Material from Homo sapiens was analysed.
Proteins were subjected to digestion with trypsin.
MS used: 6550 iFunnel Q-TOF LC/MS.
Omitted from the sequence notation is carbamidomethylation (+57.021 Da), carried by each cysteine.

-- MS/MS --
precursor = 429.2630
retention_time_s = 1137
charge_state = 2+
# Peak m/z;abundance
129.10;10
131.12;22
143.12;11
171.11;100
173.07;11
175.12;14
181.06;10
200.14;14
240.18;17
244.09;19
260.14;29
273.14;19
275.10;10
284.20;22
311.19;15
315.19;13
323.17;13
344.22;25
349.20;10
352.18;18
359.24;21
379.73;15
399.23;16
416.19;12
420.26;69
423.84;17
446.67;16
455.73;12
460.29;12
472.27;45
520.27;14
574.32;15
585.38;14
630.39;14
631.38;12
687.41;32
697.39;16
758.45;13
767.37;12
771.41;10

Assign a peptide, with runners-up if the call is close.
VALNTLAR
Probability correct: 0.99

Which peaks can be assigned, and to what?
ion	m/z
b2+	171.11
prec-H2O++	420.26
y6+	687.41
y6++	344.22
b3+	284.20
y3+	359.24
y7++	379.73
y5+	574.32
y1+	175.12
y7+	758.45
y4+	460.29
a2+	143.12

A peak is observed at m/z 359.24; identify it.
At m/z 359.24 the ion is y3+, which denotes the last 3 residues (LAR), charge 1+.